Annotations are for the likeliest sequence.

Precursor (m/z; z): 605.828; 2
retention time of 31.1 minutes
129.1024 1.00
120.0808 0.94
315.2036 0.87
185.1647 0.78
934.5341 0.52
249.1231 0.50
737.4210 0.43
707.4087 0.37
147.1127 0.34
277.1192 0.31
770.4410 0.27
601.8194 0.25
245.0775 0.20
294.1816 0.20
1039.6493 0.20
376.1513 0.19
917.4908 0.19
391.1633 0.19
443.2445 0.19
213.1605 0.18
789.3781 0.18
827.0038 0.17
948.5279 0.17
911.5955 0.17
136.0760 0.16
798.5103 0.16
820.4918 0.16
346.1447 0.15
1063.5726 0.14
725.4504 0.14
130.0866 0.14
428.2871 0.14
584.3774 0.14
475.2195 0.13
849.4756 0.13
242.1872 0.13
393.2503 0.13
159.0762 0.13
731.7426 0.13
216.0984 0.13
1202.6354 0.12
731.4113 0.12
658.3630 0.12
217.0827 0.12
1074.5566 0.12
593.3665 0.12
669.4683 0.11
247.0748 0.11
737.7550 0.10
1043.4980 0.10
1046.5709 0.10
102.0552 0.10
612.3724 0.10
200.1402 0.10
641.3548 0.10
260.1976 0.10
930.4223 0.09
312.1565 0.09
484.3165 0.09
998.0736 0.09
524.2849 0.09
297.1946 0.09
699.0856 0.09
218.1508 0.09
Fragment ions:
147.1127	y1 +K
294.1816	y2 +F
393.2503	y3 +V
593.3665	y5 +TV
707.4087	y6 +N
820.4918	y7 +I
934.5341	y8 +N
1063.5726	y9 +E
277.1192	b2 +FE
391.1633	b3 +N
129.1024	y1-H2O
130.0866	y1-NH3
249.1231	a2
102.0552	imm. E
120.0808	imm. F
Match: FENINTVVFK
Probability: 99%
PTMs: none; Molecular formula: C57H87N13O16; Backbone bonds with an ion: 8 of 9; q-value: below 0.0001

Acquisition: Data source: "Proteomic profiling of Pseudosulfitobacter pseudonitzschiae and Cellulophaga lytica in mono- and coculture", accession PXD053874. Species in the dataset: Cellulophaga lytica and Pseudosulfitobacter pseudonitzschiae. Experimental condition: material: cells from agar colonies; medium: RMAR agar (1.2% agar). Proteins were cut into peptides with trypsin. The instrument was Orbitrap Exploris 480, and the fragmentation method was HCD.